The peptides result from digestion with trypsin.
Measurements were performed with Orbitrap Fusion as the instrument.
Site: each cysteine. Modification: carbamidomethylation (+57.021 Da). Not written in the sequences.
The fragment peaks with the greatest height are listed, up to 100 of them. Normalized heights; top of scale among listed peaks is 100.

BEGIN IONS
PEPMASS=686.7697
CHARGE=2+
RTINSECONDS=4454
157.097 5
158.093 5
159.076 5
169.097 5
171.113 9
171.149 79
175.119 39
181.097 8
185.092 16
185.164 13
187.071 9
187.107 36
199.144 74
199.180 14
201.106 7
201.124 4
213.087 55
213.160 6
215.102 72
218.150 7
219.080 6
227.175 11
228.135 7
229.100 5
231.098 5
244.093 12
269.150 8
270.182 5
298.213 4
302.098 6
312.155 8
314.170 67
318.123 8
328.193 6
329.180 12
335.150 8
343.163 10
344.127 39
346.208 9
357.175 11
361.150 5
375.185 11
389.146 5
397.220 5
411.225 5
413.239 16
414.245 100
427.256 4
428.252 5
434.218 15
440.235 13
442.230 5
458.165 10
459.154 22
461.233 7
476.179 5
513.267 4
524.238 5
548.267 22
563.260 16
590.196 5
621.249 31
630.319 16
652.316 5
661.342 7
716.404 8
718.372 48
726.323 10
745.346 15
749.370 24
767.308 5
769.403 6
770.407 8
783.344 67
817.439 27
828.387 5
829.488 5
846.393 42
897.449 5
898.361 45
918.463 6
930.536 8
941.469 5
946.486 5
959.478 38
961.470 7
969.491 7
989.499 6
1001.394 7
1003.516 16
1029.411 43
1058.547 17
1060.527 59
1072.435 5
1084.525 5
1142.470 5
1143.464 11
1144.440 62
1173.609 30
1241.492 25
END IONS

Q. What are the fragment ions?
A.
175.12  y1
335.15  y2
434.22  y3
563.26  y4
726.32  y5
783.34  y6
1029.41  y8
1144.44  y9
1241.49  y10
621.25  y10 2+
229.10  b2
344.13  b3
590.20  b5
158.09  y1-NH3
318.12  y2-NH3
201.11  a2
389.15  internal EVC
459.15  internal PDMD

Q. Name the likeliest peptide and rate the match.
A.
1) MPDMDGYEVCR: 99%
Another precursor seems to contribute: VVIGGEVGLSDQAK, 2+, precursor 686.38. Ions: b2 199.14, y2 218.15, y3 346.21, y4 461.23, y5 548.27, y7 718.37, y8 817.44, y9 946.49, y11 1060.53, y12 1173.61